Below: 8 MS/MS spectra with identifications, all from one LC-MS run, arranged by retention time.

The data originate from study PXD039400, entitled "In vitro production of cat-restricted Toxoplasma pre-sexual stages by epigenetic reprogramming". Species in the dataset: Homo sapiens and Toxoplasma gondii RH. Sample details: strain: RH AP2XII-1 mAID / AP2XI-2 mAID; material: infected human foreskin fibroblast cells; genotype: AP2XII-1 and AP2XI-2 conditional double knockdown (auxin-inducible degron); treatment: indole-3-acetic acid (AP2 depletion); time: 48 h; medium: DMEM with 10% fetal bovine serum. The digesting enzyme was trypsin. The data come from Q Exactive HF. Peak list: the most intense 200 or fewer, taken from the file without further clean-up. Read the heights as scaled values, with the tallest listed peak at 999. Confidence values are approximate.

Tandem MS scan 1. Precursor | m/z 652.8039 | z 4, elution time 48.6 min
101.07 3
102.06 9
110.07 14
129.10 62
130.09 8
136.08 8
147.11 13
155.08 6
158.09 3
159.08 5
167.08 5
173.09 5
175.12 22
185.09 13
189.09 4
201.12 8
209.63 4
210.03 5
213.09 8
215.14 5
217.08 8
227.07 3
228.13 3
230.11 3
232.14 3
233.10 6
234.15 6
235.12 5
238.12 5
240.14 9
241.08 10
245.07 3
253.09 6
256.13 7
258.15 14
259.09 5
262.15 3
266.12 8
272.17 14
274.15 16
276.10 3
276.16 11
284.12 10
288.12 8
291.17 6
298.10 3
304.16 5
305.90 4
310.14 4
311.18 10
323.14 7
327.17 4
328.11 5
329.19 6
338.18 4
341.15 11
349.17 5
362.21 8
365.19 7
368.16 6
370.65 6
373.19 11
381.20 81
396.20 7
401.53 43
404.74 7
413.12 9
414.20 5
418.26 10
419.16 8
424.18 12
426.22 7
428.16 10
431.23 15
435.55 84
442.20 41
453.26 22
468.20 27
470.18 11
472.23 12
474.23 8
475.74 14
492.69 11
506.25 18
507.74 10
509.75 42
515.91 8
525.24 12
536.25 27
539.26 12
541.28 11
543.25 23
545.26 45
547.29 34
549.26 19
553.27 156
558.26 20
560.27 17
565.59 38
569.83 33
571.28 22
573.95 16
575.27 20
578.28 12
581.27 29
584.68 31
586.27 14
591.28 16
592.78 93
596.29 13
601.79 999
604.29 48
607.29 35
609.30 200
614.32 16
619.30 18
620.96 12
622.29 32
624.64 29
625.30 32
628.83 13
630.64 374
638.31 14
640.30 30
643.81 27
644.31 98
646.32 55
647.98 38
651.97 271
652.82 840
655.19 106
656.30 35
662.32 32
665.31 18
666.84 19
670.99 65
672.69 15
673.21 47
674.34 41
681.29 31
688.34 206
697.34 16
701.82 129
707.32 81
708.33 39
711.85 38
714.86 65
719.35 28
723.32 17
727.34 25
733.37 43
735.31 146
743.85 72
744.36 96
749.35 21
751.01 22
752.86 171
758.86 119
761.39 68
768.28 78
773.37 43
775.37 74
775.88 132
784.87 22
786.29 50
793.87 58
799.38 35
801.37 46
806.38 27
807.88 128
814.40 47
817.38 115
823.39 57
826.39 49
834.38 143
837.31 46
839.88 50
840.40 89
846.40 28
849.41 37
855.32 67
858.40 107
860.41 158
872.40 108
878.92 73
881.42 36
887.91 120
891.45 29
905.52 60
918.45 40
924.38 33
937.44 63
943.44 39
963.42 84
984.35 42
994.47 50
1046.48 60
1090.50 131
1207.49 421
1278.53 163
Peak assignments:
175.12 → y1
418.26 → y3
209.63 → y3^2+
547.29 → y4
274.15 → y4^2+
662.32 → y5
761.39 → y6
381.20 → y6^2+
474.23 → y8^2+
509.75 → y9^2+
553.27 → y10^2+
601.79 → y11^2+
401.53 → y11^3+
758.86 → y14^2+
506.25 → y14^3+
823.39 → y15^2+
549.26 → y15^3+
887.91 → y16^2+
937.44 → y17^2+
625.30 → y17^3+
670.99 → y18^3+
284.12 → b3
341.15 → b4
470.18 → b5
735.31 → b7
368.16 → b7^2+
834.38 → b8
963.42 → b9
1207.49 → b11
1278.53 → b12
158.09 → y1-17
644.31 → y5-18
744.36 → y6-17
858.40 → y7-18
592.78 → y11-18^2+
814.40 → y15-18^2+
878.92 → y16-18^2+
266.12 → b3-18
323.14 → b4-18
155.08 → a2
256.13 → a3
442.20 → a5
806.38 → a8
159.08 → internal TG
167.08 → internal PS-18
173.09 → internal AT
185.09 → internal PS
189.09 → internal ES-28
217.08 → internal ES
230.11 → internal ATG
241.08 → internal EE-18
259.09 → internal EE
288.12 → internal TGE
327.17 → internal PSAA
101.07 → imm. Q
102.06 → imm. E
110.07 → imm. H
Best candidate: (-17.03)-QATGEQHVEEDAKPSAADVDESRR - 99%
Monoisotopic mass: 2607.1797 Da
Residues whose order the peaks leave open: Q1-T3, A17-D18, S22-R23

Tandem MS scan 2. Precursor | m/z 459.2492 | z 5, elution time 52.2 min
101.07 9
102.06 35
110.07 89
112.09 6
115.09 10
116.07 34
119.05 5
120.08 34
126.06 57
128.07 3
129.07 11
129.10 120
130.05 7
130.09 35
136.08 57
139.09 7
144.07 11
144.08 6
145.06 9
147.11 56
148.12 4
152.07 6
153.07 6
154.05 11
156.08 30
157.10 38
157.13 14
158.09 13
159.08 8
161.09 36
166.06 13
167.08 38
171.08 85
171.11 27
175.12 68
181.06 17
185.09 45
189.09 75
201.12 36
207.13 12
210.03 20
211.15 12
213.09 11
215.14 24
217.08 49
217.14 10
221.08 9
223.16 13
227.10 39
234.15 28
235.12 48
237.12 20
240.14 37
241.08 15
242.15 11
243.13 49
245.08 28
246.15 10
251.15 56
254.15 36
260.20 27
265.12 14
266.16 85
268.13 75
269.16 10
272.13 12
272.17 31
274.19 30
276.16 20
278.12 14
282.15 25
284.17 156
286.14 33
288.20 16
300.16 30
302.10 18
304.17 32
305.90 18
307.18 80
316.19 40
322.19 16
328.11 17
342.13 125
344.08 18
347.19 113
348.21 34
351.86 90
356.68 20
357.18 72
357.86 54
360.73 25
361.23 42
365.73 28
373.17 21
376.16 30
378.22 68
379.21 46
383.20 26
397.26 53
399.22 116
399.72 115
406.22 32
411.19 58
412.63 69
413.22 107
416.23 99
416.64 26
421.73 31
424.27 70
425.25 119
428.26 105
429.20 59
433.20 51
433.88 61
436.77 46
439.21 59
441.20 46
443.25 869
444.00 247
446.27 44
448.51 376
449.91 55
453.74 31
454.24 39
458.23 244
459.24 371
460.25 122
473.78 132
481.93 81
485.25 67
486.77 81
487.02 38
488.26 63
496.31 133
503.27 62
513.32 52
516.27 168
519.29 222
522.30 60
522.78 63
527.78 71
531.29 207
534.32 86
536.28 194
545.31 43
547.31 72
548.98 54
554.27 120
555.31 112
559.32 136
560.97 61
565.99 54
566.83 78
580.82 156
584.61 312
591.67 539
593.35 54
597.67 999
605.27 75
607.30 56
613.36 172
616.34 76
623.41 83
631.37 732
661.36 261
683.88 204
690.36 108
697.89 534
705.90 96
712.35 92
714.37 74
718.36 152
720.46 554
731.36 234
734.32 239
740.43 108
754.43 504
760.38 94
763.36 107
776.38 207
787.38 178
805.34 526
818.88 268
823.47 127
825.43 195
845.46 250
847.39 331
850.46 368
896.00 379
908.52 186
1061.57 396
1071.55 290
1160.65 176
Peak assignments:
147.11 → y1
284.17 → y2
397.26 → y3
534.32 → y4
631.37 → y5
316.19 → y5^2+
365.73 → y6^2+
845.46 → y7
1071.55 → y9
536.28 → y9^2+
357.86 → y9^3+
896.00 → y16^2+
597.67 → y16^3+
217.08 → b2
129.10 → y1-18
130.09 → y1-17
266.16 → y2-18
454.24 → b9-18^2+
102.06 → a1
189.09 → a2
286.14 → a3
342.13 → internal PED
348.21 → internal PHI
373.17 → internal SPST
424.27 → internal PGLR
441.20 → internal PEDV
110.07 → imm. H
112.09 → imm. R-17
148.12 → y1 isotope
Best candidate: ESPSTPGLRPAKPEDVPHIHK - 90%
Monoisotopic mass: 2291.2022 Da
Residues whose order the peaks leave open: E1-S2, P3-T5, P6-K12, P13-E14

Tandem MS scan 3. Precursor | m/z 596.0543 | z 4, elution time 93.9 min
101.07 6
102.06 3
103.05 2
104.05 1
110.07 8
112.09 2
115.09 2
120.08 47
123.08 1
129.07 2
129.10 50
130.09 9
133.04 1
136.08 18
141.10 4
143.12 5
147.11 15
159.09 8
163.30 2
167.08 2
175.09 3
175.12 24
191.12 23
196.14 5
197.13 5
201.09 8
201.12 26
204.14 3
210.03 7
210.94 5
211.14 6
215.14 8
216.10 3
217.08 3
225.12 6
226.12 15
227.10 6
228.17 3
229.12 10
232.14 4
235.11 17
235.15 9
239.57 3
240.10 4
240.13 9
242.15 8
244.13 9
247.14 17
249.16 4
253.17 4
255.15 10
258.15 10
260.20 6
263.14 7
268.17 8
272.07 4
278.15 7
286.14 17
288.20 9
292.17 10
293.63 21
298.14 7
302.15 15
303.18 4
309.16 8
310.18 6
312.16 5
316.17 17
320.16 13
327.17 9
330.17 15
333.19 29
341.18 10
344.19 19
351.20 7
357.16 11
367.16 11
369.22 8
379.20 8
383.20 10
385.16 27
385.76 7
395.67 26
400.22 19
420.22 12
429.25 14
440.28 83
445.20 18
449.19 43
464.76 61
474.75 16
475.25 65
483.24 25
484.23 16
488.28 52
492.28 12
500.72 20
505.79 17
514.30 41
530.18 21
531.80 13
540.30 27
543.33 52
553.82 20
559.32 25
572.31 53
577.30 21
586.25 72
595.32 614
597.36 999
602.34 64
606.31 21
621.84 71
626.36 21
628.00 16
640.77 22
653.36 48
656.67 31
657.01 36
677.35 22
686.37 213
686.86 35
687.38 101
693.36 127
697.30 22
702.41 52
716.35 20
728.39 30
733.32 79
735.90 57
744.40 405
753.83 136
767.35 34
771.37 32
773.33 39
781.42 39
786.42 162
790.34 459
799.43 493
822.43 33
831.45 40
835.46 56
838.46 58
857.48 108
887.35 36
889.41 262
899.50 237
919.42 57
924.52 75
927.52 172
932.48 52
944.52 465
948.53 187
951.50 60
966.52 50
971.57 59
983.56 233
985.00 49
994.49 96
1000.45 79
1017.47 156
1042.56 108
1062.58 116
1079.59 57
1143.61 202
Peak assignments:
175.12 → y1
449.19 → y3
586.25 → y4
293.63 → y4^2+
733.32 → y5
367.16 → y5^2+
790.34 → y6
395.67 → y6^2+
889.41 → y7
445.20 → y7^2+
1017.47 → y8
656.67 → y17^3+
286.14 → b3
773.33 → y6-17
1000.45 → y8-17
500.72 → y8-17^2+
932.48 → y16-17^2+
258.15 → a3
101.07 → imm. Q
110.07 → imm. H
112.09 → imm. R-17
120.08 → imm. F
133.04 → imm. C(cam)
657.01 → y17^3+ isotope
Best candidate: DGIQSAIRPQQGLQVGFHNC(+57.02)R - 90%
Monoisotopic mass: 2380.1818 Da
Residues whose order the peaks leave open: D1-I3, S5-L13, N19-C20
Probable co-eluting peptide: VFSLGPSNTLR, 2+, precursor 595.83. Ions: b2 247.14, y2 288.20, y6 687.38, y7 744.40, y8 857.48, y9 944.52

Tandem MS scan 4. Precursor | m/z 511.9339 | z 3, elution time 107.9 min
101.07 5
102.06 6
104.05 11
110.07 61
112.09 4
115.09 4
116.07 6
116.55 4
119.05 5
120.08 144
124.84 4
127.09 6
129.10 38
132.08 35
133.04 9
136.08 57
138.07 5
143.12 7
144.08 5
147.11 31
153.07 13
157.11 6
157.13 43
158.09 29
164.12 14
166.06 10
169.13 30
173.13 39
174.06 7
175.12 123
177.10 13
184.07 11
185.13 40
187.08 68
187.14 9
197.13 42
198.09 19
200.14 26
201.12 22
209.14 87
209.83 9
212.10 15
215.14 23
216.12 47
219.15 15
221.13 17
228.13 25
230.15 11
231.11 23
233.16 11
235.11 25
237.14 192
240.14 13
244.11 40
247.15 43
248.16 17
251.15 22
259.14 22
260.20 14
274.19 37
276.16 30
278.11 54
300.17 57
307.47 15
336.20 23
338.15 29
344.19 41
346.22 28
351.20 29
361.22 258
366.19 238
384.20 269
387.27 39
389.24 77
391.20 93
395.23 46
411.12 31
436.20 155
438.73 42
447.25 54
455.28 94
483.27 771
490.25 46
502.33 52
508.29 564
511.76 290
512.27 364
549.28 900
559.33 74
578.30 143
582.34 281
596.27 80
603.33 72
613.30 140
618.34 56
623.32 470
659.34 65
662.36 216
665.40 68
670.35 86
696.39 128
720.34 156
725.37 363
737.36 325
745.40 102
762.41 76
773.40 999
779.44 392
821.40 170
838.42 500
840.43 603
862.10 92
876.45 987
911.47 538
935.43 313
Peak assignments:
175.12 → y1
274.19 → y2
361.22 → y3
508.29 → y4
623.32 → y5
737.36 → y6
237.14 → b2
384.20 → b3
483.27 → b4
582.34 → b5
696.39 → b6
911.47 → b8
157.11 → y1-18
158.09 → y1-17
344.19 → y3-17
935.43 → y8-17
366.19 → b3-18
209.14 → a2
455.28 → a4
219.15 → internal VF-28
235.11 → internal FS
247.15 → internal VF
346.22 → internal VFV
110.07 → imm. H
112.09 → imm. R-17
120.08 → imm. F
Best candidate: HVFVVNTNDFSVR - 99%
Monoisotopic mass: 1532.7736 Da
Residues whose order the peaks leave open: H1-V2

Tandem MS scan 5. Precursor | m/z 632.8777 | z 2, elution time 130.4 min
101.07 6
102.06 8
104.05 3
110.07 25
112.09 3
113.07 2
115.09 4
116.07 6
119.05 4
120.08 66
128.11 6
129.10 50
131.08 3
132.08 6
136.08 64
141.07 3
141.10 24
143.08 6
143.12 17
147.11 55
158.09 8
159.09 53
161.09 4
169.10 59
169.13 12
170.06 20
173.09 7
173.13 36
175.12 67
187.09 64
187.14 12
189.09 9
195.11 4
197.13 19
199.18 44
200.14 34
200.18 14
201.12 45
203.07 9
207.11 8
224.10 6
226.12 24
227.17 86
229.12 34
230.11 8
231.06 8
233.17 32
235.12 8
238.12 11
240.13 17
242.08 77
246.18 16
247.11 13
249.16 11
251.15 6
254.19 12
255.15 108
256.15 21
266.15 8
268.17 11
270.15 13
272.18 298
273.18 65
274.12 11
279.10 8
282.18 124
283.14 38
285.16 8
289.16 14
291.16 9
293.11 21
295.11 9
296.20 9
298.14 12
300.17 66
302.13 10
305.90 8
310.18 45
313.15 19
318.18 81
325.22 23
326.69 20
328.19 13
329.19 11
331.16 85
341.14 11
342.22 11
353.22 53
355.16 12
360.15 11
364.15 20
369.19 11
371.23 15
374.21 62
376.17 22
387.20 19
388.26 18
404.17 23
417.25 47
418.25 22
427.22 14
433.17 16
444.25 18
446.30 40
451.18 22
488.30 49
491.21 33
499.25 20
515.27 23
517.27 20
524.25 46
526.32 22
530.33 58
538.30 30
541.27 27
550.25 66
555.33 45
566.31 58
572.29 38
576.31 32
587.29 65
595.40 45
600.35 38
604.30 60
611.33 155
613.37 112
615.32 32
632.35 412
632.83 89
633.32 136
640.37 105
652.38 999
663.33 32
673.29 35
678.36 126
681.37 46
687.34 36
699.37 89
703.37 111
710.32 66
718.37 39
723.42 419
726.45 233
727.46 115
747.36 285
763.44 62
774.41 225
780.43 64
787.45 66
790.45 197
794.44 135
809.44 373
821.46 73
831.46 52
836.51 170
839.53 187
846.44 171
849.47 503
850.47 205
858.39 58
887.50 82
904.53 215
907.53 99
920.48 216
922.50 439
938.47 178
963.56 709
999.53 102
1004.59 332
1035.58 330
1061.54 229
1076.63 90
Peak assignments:
175.12 → y1
555.33 → y5
652.38 → y6
326.69 → y6^2+
723.42 → y7
836.51 → y8
1004.59 → y10
613.37 → b6
904.53 → b9
158.09 → y1-17
538.30 → y5-17
318.18 → y6-17^2+
233.17 → a2
282.18 → internal LPA
353.22 → internal PALA
112.09 → imm. R-17
120.08 → imm. F
Best candidate: FLPALAPPPSVR - 99%
Monoisotopic mass: 1263.7339 Da
Residues whose order the peaks leave open: F1-L2, P3-A4, S10-V11

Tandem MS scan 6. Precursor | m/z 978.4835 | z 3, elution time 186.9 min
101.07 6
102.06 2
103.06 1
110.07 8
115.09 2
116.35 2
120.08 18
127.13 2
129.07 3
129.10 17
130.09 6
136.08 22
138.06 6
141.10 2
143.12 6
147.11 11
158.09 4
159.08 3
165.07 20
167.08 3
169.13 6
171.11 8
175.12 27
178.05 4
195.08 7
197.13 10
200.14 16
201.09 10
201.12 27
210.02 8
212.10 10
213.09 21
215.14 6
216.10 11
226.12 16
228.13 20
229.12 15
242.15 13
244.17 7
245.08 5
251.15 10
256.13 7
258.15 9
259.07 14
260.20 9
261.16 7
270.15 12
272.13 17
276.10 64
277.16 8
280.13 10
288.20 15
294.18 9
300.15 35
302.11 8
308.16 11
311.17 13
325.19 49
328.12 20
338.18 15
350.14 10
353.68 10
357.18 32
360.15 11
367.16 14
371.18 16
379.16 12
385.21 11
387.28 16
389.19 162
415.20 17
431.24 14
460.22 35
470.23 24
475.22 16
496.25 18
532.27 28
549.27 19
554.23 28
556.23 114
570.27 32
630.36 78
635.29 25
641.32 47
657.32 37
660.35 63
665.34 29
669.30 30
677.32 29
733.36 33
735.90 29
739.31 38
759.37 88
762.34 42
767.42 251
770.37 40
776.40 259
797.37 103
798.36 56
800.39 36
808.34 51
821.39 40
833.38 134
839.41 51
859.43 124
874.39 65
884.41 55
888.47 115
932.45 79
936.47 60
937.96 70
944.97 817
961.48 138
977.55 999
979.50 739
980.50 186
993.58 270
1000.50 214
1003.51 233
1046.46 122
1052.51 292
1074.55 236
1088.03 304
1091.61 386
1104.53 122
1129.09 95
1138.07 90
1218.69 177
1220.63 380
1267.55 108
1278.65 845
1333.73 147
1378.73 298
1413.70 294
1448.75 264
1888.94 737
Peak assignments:
175.12 → y1
288.20 → y2
387.28 → y3
630.36 → y5
767.42 → y6
1091.61 → y9
1220.63 → y10
1333.73 → y11
1448.75 → y12
1888.94 → y16
944.97 → y16^2+
1052.51 → y18^2+
1088.03 → y19^2+
276.10 → b2
389.19 → b3
460.22 → b4
759.37 → b7
158.09 → y1-17
1074.55 → y9-17
936.47 → y16-17^2+
1000.50 → y17-17^2+
212.10 → b2-64
259.07 → b2-17
325.19 → b3-64
371.18 → b3-18
143.12 → internal AV-28
159.08 → internal AS
171.11 → internal AV
201.09 → internal AE
201.12 → internal DL-28
213.09 → internal PD
216.10 → internal SQ
226.12 → internal QP
229.12 → internal DL
242.15 → internal QL
251.15 → internal LH
258.15 → internal VAS
272.13 → internal AEA
328.12 → internal PDD
556.23 → internal PDDLD
101.07 → imm. Q
102.06 → imm. E
110.07 → imm. H
Best candidate: M(+15.99)QLAEAVASQPDDLDLENPLHNEVLR - 99%
Monoisotopic mass: 2932.4237 Da
Residues whose order the peaks leave open: M1-Q2, E5-V7, S9-Q10, P11-L14, N18-L20, N22-E23
Probable co-eluting peptide: NLEGYVGFANLPNQVYR, 2+, precursor 977.50. Ions: b2 228.13, y2 338.18, b3 357.18, b7 733.36, y6 776.40, y11 1278.65

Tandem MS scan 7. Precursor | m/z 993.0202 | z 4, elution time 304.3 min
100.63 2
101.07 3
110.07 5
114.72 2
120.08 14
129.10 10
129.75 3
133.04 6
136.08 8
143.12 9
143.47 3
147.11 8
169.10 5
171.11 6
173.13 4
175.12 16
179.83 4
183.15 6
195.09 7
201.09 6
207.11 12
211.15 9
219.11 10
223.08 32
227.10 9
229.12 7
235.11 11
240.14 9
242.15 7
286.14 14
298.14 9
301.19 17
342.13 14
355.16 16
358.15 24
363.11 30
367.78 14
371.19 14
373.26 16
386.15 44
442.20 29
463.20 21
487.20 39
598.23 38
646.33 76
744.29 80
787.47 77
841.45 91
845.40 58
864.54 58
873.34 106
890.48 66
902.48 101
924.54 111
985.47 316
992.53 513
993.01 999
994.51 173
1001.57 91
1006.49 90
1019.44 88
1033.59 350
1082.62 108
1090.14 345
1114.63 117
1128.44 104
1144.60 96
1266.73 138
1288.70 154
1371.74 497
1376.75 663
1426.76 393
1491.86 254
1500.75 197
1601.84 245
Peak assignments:
175.12 → y1
646.33 → y5
1082.62 → y9
1266.73 → y11
1491.86 → y13
924.54 → y16^2+
1033.59 → y18^2+
1090.14 → y19^2+
1376.75 → y24^2+
171.11 → b2
286.14 → b3
1019.44 → b10
143.12 → a2
363.11 → internal C(+57.02)MA
101.07 → imm. Q
120.08 → imm. F
133.04 → imm. C(cam)
Best candidate: AVDNSGLC(+57.02)MAVVC(+57.02)QDGILFAVEKPKPSPLLLPTC(+57.02)LR - 90%
Monoisotopic mass: 3968.0396 Da
Residues whose order the peaks leave open: A1-V2, N4-A10, C13-I17, F19-A20, V21-K23, P24-K25, P26-S27, P28-L31, P32-L35

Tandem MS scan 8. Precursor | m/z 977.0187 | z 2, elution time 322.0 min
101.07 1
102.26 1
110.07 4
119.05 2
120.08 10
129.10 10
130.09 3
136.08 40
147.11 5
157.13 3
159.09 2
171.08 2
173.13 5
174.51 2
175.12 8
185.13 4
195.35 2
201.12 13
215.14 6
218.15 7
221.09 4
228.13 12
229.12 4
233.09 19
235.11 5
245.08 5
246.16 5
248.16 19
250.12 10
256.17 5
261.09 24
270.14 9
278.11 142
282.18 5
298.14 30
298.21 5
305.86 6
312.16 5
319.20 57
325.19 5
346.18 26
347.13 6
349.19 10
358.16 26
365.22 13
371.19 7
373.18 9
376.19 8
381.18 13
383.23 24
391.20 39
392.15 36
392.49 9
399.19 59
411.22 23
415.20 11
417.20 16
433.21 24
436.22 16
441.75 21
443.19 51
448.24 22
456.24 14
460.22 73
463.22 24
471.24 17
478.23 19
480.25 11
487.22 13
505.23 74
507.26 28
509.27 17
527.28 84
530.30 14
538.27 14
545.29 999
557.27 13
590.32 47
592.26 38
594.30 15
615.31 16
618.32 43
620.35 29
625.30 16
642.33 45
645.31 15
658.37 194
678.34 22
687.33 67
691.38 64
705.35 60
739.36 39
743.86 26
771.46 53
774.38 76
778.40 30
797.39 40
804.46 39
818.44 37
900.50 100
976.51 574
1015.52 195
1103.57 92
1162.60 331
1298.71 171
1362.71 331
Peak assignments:
147.11 → y1
248.16 → y2
319.20 → y3
448.24 → y4
545.29 → y5
658.37 → y6
771.46 → y7
900.50 → y8
1015.52 → y9
1162.60 → y10
1362.71 → y12
278.11 → b2
391.20 → b3
478.23 → b4
678.34 → b6
129.10 → y1-18
130.09 → y1-17
527.28 → y5-18
441.75 → y8-18^2+
261.09 → b2-17
373.18 → b3-18
460.22 → b4-18
250.12 → a2
173.13 → internal LS-28
201.12 → internal LS
228.13 → internal NL
245.08 → internal DE
298.14 → internal PEA
358.16 → internal DEI
376.19 → internal LFD
392.15 → internal FDE
411.22 → internal IPEA
463.22 → internal SLFD
471.24 → internal DEII
120.08 → imm. F
136.08 → imm. Y
Best candidate: YNLSLSLFDEIIPEATK - 99%
Monoisotopic mass: 1952.0143 Da
Residues whose order the peaks leave open: Y1-N2
Probable co-eluting peptide: YGVKPHDIFEANDLFENTNHTQVQSTLLALASMAK, 4+, precursor 976.49. Ions: y2 218.15, b2 221.09, y3 349.19, y4 436.22, y5 507.26, y7 691.38, b7 797.39